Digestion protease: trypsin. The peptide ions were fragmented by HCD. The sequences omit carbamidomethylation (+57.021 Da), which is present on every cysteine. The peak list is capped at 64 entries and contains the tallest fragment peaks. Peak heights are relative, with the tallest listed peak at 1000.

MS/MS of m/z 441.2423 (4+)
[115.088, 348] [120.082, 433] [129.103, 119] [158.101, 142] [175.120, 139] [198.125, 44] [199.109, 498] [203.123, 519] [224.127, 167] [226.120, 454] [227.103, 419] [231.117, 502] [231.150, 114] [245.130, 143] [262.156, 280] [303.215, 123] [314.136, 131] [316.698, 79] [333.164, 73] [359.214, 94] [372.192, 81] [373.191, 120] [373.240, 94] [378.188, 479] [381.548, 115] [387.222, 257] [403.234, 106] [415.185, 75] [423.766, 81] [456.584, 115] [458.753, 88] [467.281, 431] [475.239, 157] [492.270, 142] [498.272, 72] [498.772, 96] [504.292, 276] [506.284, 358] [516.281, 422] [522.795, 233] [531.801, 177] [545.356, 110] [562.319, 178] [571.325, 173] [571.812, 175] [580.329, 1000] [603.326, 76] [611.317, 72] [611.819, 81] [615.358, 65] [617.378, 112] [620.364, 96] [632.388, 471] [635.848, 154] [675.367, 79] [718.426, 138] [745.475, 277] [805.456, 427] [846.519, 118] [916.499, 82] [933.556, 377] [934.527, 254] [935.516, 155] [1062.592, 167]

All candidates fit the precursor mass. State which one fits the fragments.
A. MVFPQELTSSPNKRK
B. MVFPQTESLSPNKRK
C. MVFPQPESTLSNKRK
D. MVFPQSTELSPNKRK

MVFPQPESTLSNKRK (C).

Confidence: 99%
Ion assignments:
immonium F 120.082
y1-H2O 129.103
PQ-CO internal 198.125
PE-CO internal 199.109
a2 203.123
PQ internal 226.120
PE internal 227.103
b2 231.117
FP internal 245.130
y2 303.215
PES internal 314.136
y5++ 316.698
FPQ internal 373.191
y6++ 373.240
b3 378.188
y10+++ 387.222
PEST internal 415.185
y7++ 423.766
y8++ 467.281
b4 475.239
y9-H2O++ 522.795
y9++ 531.801
y4 545.356
y10-H2O++ 571.325
y10-NH3++ 571.812
y10++ 580.329
y5-NH3 615.358
y5 632.388
y11-NH3++ 635.848
y6 745.475
y7 846.519
y8 933.556
y9 1062.592